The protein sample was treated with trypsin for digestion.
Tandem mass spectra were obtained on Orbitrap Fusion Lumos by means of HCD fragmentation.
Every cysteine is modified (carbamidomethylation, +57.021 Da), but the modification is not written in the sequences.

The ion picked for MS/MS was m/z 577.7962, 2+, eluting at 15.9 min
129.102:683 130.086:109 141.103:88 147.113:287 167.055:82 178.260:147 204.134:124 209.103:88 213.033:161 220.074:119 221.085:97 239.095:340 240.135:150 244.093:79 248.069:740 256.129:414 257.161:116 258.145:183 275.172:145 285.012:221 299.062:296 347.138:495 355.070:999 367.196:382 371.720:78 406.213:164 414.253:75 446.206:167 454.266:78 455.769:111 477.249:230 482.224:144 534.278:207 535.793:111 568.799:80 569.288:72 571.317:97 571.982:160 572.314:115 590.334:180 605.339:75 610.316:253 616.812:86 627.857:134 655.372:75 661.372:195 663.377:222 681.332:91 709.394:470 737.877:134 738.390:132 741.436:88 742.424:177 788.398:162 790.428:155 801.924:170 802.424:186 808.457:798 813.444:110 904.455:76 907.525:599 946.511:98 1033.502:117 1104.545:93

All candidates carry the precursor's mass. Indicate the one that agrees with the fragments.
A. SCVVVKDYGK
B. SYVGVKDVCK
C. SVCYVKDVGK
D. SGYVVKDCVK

A, SCVVVKDYGK. Totals of matched b and y ions: 14 for A, 3 for B, 5 for C and 3 for D.

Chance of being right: 0.99
Peak assignments:
- 129.102: y_1-18
- 130.086: y_1-17
- 147.113: y_1
- 204.134: y_2
- 220.074: a_2
- 248.069: b_2
- 347.138: b_3
- 367.196: y_3
- 446.206: b_4
- 454.266: y_8^2
- 482.224: y_4
- 534.278: y_9^2
- 569.288: parent-17^2
- 610.316: y_5
- 709.394: y_6
- 788.398: b_7
- 808.457: y_7
- 907.525: y_8